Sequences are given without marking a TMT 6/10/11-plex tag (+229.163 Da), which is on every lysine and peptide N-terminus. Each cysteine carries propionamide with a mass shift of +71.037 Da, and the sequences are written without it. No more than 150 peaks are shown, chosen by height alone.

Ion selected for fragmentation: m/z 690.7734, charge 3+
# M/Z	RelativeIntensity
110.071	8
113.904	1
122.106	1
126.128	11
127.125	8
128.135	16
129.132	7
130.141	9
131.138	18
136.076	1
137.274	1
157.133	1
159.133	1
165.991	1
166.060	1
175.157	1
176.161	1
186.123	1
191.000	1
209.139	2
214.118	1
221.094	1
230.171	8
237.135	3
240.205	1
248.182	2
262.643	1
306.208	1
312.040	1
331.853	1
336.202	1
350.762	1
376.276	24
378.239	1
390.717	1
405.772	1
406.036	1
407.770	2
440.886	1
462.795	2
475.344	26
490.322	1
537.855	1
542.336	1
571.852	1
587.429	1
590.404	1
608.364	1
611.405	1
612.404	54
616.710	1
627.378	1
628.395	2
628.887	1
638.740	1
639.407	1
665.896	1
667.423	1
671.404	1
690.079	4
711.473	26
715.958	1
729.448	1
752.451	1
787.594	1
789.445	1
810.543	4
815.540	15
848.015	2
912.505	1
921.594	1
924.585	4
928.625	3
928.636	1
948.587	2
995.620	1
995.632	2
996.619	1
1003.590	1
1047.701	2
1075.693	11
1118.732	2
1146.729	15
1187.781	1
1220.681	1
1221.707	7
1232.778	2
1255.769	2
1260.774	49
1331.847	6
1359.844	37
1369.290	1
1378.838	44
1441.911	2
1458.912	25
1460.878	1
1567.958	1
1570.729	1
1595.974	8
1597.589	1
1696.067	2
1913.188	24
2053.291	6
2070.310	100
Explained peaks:
376.276,y1
475.344,y2
612.404,y3
711.473,y4
810.543,y5
405.772,y5^2
924.585,y6
462.795,y6^2
995.620,y7
571.852,y8^2
1255.769,y9
628.395,y9^2
587.429,b1
350.762,b2^2
815.540,b3
928.625,b4
1075.693,b5
1146.729,b6
1260.774,b7
1359.844,b8
1458.912,b9
1595.974,b10
848.015,b11^2
1047.701,a5
1118.732,a6
1232.778,a7
1331.847,a8
2070.310,parent
186.123,int(NV-28)
209.139,int(VH-28)
214.118,int(NV)
237.135,int(VH)
336.202,int(VVH)
110.071,immonium H
230.171,intact tag
126.128,reporter ion
127.125,reporter ion
128.135,reporter ion
129.132,reporter ion
130.141,reporter ion
131.138,reporter ion
996.619,y7 isotope
Proposed peptide: KLDLFANVVHVK (secure)
Formula: C89[13C]12H167N20[15N]3O22
Backbone bonds with an ion: 11 of 11
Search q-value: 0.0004
Order not shown by the fragments: none

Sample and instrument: The sample was sourced from Mus musculus. Recorded for this sample: material: brain myelin; mixed conditions: wild type and FA2H knockout at 6, 13 and 17 months. Cleaved with trypsin. The instrument was LTQ Orbitrap Velos. Processing: isotope clusters collapsed and converted to charge 1; other peaks left as measured.